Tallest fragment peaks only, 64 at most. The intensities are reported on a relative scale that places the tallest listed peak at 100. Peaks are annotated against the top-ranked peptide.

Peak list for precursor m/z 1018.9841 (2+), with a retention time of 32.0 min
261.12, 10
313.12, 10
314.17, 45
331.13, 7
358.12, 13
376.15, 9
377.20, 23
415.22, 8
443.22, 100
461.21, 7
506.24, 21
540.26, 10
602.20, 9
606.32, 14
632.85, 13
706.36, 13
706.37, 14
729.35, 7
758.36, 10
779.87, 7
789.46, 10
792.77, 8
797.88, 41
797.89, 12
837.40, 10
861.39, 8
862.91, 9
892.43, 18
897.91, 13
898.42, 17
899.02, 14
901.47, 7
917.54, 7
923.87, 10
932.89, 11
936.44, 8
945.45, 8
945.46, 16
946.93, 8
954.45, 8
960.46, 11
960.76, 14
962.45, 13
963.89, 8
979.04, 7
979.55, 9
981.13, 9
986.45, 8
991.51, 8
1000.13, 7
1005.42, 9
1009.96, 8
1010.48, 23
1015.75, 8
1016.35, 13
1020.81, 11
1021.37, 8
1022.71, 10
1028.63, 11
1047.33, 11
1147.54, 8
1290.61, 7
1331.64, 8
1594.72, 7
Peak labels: y(3) (377.20); y(4) (506.24); y(6) (706.36); y(8) (892.43); y(9) (991.51); y(14) (1594.72); y(14)²⁺ (797.88); y(16)²⁺ (897.91); y(17)²⁺ (962.45); b(3) (314.17); b(4) (443.22); b(5) (540.26); b(17)²⁺ (945.46); b(17)-H2O²⁺ (936.44); precursor-H2O²⁺ (1009.96); precursor-NH3²⁺ (1010.48); int(PY) (261.12); int(PYD) (376.15); y(16)²⁺+i (898.42)
Best candidate: LEAEPYDDIVGETVEKTE (prob. 99%)
PTMs: none; Elemental formula: C88H137N19O36; Precursor mass error: +3.1 ppm; Intensity explained: 48%; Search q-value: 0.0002; Source protein: Microtubule-associated protein 4 (Map4, P27546); Organism: Mus musculus; Observed mass: 2035.954 Da; Residues the ladder does not order: Y6-I9, G11-E12, T13-V14, K16-T17

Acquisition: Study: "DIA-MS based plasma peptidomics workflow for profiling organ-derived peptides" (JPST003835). Taxon: Mus musculus. Experimental condition: material: cerebellum; extract: endogenous peptide extract. The peptides went into the measurement without being digested by a protease. The mass spectrometer was timsTOF HT.